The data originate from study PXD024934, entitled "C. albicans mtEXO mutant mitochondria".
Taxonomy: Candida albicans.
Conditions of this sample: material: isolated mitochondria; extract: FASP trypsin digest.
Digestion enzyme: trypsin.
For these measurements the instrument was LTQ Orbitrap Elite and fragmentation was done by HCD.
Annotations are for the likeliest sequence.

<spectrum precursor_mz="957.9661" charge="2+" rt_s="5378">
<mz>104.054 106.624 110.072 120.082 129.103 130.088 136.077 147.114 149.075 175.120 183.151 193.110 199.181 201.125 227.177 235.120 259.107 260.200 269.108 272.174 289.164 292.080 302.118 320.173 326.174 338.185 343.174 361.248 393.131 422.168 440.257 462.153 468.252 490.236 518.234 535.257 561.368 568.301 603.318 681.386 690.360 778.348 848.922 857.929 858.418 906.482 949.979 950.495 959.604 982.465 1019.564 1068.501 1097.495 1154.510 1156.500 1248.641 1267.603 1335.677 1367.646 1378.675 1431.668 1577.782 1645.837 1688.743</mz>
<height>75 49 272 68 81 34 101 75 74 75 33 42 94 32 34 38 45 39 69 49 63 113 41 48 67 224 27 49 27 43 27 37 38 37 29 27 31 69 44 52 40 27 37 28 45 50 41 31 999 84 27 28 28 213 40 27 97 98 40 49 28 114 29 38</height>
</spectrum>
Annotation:
y_1 175.120
y_3 289.164
y_6 603.318
y_7 690.360
y_9 982.465
y_10 1097.495
y_11 1154.510
y_12 1267.603
b_2 227.177
b_5-NH3 468.252
a_2 199.181
int. SGN 259.107
int. SGNY 422.168
imm(Y) 136.077
Interpretation: LISGNYLGDYESSNIGGR [0.99]
Theoretical neutral mass: 1913.9119 Da
Precursor error: +3.0 ppm
Bond coverage: 9 of 17
From protein: Ubiquitin-protein ligase (CAALFM_CR08650CA, A0A1D8PTS8)
Residues: 382-399
Neutral mass: 1913.918 Da
Residues the ladder does not order: S3-Y6, Y10-E11, S13-I15
Likely interfering peptide: MC[Carbamidomethyl]TSVSNDITDESITLK/2 at m/z 957.45, with y_1 147.114, y_2 260.200, b_2 292.080, y_3 361.248, b_3 393.131, y_5 561.368, y_8 906.482, y_9 1019.564, y_11 1248.641, y_12 1335.677